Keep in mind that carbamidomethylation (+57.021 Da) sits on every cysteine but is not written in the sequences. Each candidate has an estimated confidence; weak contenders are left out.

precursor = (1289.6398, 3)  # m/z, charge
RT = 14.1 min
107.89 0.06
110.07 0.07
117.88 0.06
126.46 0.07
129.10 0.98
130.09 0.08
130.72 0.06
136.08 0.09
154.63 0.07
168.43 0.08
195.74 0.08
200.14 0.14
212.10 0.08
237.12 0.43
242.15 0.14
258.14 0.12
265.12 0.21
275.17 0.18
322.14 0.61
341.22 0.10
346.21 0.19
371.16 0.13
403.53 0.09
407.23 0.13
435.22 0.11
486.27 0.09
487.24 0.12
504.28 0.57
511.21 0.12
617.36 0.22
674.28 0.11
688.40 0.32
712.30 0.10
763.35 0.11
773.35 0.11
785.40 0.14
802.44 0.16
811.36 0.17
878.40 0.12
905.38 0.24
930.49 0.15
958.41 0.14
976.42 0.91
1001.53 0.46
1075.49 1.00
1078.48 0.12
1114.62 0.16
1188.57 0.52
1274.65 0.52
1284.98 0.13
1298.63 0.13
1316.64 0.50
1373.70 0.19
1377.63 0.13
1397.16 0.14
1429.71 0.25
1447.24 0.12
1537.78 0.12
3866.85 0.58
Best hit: TYGLMDSHAVLQISSAKPSDAGTYVCLAQNALGTAQK [confident]
Mods: only the fixed ones
Molecular formula: C166H268N46O56S2
Bond coverage: 20 of 36
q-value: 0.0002
Precursor neutral mass: 3865.898 Da
Labelled peaks: 110.07 (H immonium), 129.10 (y1-H2O), 130.09 (y1-NH3), 136.08 (Y immonium), 200.14 (internal AK), 237.12 (a2), 242.15 (internal LQ), 258.14 (y2-NH3), 265.12 (b2), 275.17 (y2), 322.14 (b3), 341.22 (internal VLQ), 346.21 (y3), 371.16 (internal PSDA), 407.23 (a4), 435.22 (b4), 486.27 (y5-H2O), 487.24 (y5-NH3), 504.28 (y5), 617.36 (y6), 688.40 (y7), 785.40 (y8-NH3), 802.44 (y8), 905.38 (b8), 930.49 (y9), 958.41 (b9-H2O), 976.42 (b9), 1001.53 (y10), 1075.49 (b10), 1114.62 (y11), 1188.57 (b11), 1274.65 (y12), 1298.63 (b12-H2O), 1316.64 (b12), 1373.70 (y13), 1429.71 (b13)

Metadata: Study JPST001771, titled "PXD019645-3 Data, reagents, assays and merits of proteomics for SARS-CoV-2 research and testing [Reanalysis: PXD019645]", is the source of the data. Experimental condition: material: cells. The proteins underwent trypsin digestion. The instrument in this experiment was Orbitrap Fusion Lumos.